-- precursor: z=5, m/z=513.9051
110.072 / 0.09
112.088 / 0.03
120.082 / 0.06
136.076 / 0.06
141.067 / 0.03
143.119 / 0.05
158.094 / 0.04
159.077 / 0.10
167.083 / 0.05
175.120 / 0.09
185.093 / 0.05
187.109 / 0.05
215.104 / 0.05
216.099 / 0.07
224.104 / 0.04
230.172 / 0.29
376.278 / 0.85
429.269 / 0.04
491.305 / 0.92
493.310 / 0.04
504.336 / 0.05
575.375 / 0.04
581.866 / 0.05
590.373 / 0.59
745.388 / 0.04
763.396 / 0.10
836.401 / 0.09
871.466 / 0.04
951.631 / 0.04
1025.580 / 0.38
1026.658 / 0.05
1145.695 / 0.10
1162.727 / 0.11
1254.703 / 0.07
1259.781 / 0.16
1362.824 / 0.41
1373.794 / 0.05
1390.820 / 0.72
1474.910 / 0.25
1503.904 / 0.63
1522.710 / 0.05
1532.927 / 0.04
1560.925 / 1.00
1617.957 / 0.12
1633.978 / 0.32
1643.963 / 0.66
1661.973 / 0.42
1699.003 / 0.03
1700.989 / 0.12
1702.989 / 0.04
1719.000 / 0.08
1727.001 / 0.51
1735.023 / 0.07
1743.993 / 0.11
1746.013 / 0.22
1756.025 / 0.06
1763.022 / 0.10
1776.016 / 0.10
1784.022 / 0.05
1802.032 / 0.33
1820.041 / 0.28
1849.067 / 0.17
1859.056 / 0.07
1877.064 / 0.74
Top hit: [TMT6plex]-K[TMT6plex]HARPNPMLGTTGGVVDK[TMT6plex]
Chance of being right: 99%
Modifications: a TMT 6/10/11-plex tag on the N-terminus, a TMT 6/10/11-plex tag on K1 and a TMT 6/10/11-plex tag on K18
Calculated monoisotopic mass: 2564.4829 Da
Precursor error: +2.4 ppm
Matched intensity: 75%
Cleavages seen: 13 of 17
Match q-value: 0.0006
Source protein: Large ribosomal subunit protein uL24 (rplX, Q0K630)
Residues: 42-59
Residues whose order the peaks leave open: K1-R4, P5-N6
Peak annotations:
- 1560.925: b10
- 491.305: y2
- 376.278: y1
- 1877.064: b14
- 1390.820: b8
- 1643.963: b11-H2O
- 1503.904: b9
- 590.373: y3
- 1661.973: b11
- 1362.824: a8
- 1802.032: b13-H2O
- 1633.978: a11
- 230.172: tag ion
- 1820.041: b13
- 1849.067: a14
- 1259.781: b7
- 1162.727: b6
- 159.077: GT internal
- 1145.695: b6-NH3
- 1763.022: b12
- 110.072: imm. H
- 1735.023: a12
- 216.099: TGG internal
- 1859.056: b14-H2O
- 1373.794: b8-NH3
- 581.866: b6^2
- 187.109: VD-CO internal
- 215.104: VD internal
- 951.631: b4
- 1532.927: a10
- 112.088: imm. R-NH3
- 141.067: GT-H2O internal

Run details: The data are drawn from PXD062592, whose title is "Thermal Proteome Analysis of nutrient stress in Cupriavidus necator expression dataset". Organism of origin: Cupriavidus necator H16. Conditions of this sample: strain: H16; material: cells. Protease: trypsin. MS/MS acquired on Q Exactive. Processing: isotope clusters collapsed and converted to charge 1; other peaks left as measured.